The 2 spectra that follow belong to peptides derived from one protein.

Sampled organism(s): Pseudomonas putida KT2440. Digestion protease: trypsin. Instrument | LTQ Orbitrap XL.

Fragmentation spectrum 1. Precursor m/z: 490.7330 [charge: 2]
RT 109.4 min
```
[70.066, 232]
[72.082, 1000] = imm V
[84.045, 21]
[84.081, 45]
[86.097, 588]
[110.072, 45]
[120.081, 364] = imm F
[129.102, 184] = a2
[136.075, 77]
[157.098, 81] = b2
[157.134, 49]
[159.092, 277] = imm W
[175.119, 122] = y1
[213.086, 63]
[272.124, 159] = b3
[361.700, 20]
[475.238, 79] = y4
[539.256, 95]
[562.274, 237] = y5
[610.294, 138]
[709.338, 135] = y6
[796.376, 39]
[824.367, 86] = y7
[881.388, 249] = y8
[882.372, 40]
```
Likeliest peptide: VGDFSGGWR
Confidence: 99%

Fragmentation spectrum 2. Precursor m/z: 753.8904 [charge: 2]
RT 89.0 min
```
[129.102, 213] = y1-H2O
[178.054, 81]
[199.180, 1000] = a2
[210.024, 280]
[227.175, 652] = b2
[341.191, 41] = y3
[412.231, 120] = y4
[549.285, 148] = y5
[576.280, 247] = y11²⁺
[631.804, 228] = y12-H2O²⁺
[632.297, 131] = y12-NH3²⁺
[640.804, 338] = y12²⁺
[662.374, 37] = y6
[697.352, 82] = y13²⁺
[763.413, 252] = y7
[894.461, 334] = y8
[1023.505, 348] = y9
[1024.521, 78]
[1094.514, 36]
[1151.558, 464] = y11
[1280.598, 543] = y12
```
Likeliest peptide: LLEGAEMTLHAGHK
Confidence: 99%

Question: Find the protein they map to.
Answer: Probable ATP-binding protein YheS (yheS, Q88RD6).

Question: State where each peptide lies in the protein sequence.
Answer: LLEGAEMTLHAGHK (16-29), VGDFSGGWR (147-155).

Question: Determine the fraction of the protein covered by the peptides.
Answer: They account for 23 of the protein's 636 residues (4%).